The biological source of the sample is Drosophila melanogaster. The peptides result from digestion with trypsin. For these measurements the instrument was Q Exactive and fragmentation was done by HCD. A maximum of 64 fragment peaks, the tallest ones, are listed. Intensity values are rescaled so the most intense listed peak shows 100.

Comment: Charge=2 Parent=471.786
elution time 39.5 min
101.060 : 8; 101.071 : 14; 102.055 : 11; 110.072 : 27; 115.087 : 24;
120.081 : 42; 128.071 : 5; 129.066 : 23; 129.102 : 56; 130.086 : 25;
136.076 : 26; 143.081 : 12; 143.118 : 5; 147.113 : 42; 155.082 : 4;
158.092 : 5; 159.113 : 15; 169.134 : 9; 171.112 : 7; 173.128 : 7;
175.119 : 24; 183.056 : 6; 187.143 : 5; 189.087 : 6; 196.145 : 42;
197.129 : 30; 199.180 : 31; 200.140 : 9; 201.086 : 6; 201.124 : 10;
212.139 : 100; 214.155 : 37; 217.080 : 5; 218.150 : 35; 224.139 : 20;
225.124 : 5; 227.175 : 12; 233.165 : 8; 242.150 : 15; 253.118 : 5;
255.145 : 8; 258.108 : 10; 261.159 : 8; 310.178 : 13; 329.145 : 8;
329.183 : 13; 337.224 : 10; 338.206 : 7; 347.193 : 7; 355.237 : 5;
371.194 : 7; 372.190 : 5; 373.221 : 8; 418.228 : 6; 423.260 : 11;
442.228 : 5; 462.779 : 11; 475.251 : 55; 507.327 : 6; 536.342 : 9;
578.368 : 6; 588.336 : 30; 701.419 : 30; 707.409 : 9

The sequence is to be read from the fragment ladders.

Precursor neutral mass is 941.557 Da (m/z 471.786, charge state 2+).

The y ladder begins at 19.018 (water plus a proton) and is read from the C-terminus:
y1 147.113: +128.095 = K
y2 218.150: +71.037 = A
y3 347.193: +129.043 = E
y4 418.228: +71.035 = A
y5 475.251: +57.023 = G
y6 588.336: +113.085 = L/I
y7 701.419: +113.083 = L/I
Last y -> MH+ (whole peptide): 241.15 = perhaps L/I + Q (order unknown)

Series: b; read from: N-terminus; start: a proton (1.007):
b2 242.150: +241.143 = perhaps L/I + Q (order unknown)
b3 355.237: +113.087 = L/I

These singly charged ions give only part of the sequence: [gap 241.143]LLGAEAK. Mass does not tell L from I, so L stands for either.

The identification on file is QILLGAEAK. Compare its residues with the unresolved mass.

QI weighs 241.143, for the gap of 241.143.
Peptide mass: 941.555 Da (calculated).

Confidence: 0.99
Explained peaks:
- 147.113: y1+
- 218.150: y2+
- 347.193: y3+
- 418.228: y4+
- 475.251: y5+
- 588.336: y6+
- 701.419: y7+
- 242.150: b2+
- 355.237: b3+
- 129.102: y1-H2O+
- 130.086: y1-NH3+
- 200.140: y2-H2O+
- 201.124: y2-NH3+
- 329.183: y3-H2O+
- 224.139: b2-H2O+
- 225.124: b2-NH3+
- 337.224: b3-H2O+
- 338.206: b3-NH3+
- 507.327: b5-H2O+
- 578.368: b6-H2O+
- 707.409: b7-H2O+
- 101.071: a1+
- 214.155: a2+
- 462.779: prec-H2O++
- 258.108: GAE internal
- 329.145: GAEA internal
- 371.194: LGAE internal
- 102.055: E immonium